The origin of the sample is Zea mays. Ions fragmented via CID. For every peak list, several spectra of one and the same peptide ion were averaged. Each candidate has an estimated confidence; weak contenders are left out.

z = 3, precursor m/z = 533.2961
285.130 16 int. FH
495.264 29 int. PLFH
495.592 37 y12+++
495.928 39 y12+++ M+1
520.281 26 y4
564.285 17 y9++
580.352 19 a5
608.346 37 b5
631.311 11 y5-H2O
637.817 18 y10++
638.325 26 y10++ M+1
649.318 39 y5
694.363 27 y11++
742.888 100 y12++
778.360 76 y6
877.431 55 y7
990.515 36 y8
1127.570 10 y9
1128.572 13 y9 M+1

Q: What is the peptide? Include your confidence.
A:
#1 IPLFHIVEETFPR	99%